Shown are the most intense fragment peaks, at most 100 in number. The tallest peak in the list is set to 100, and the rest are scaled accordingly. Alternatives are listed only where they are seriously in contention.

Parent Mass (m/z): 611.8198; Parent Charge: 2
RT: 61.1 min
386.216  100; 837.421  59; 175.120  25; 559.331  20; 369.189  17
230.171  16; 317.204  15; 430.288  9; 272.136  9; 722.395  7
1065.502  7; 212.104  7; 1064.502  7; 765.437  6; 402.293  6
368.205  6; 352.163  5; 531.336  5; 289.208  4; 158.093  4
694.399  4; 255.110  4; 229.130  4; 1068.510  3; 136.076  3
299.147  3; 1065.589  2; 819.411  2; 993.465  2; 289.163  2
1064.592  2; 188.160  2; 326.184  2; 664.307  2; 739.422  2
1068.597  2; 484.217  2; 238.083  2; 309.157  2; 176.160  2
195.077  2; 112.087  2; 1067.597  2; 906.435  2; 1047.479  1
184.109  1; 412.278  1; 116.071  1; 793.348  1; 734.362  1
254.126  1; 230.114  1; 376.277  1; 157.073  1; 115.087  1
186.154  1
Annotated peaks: y(1)+ (175.120), y(2)+ (289.163), y(3)+ (386.216), y(5)+ (664.307), y(6)+ (793.348), y(7)+ (906.435), b(1)+ (317.204), b(2)+ (430.288), b(3)+ (559.331), b(4)+ (722.395), b(5)+ (837.421), y(1)-NH3+ (158.093), y(2)-NH3+ (272.136), y(3)-H2O+ (368.205), y(3)-NH3+ (369.189), y(4)-NH3+ (484.217), b(2)-H2O+ (412.278), b(5)-H2O+ (819.411), a(1)+ (289.208), a(2)+ (402.293), a(3)+ (531.336), a(4)+ (694.399), PN-CO internal (184.109), PN internal (212.104), immonium R-NH3 (112.087), immonium Y (136.076), whole tag (230.171)
Proposed peptide: [+229.1629]-SIEYDPNR
Estimated probability: 99%
PTMs: a TMT 6/10/11-plex tag on the N-terminus | Monoisotopic mass: 1221.6193 Da | Bonds covered: 7 of 7 | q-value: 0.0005 | Protein match: Large ribosomal subunit protein uL2 (rplB, B8G1W9) | Measured neutral mass: 1221.625 Da | Specificity: one end was not made by the enzyme

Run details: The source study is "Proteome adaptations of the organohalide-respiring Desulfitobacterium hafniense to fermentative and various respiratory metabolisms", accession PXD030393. The specimen is from Desulfitobacterium hafniense DCB-2. enzyme=trypsin. MS instrument: Orbitrap Fusion Lumos | fragmentation: HCD.